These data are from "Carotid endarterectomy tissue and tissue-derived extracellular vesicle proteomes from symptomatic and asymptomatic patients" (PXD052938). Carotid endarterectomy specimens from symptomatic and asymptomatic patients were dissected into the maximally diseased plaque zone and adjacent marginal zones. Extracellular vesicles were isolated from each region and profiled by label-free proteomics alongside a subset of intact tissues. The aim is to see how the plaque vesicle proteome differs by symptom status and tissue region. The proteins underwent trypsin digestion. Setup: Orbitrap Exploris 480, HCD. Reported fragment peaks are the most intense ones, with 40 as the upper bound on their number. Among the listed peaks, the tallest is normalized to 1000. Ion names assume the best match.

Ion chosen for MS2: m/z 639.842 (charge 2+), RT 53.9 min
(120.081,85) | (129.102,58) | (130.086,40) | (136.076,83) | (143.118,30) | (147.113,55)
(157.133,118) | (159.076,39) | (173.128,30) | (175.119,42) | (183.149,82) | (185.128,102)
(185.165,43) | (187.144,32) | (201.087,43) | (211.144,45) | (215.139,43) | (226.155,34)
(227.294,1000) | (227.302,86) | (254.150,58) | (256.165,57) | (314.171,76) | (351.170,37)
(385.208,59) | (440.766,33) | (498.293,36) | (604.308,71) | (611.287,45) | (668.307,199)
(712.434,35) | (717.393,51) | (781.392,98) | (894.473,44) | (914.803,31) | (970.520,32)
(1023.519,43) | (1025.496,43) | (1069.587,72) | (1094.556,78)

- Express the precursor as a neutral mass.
  That works out to 1277.669 Da: (m/z − 1.00728) × 2.

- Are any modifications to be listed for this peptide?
  Yes. The peptide carries the following: oxidation on M11.

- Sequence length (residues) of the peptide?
  A total of 12 residues.

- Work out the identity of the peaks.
  147.113 → y1+
351.170 → y3+
611.287 → y5+
668.307 → y6+
781.392 → y7+
894.473 → y8+
1023.519 → y9+
1094.556 → y10+
185.128 → b2+
256.165 → b3+
385.208 → b4+
498.293 → b5+
129.102 → y1-H2O+
130.086 → y1-NH3+
604.308 → y6-CH4SO+
717.393 → y7-CH4SO+
157.133 → a2+
314.171 → int. LAE
136.076 → imm. Y

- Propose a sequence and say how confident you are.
  ALAELLGPYGM(ox)K - near certain, 99%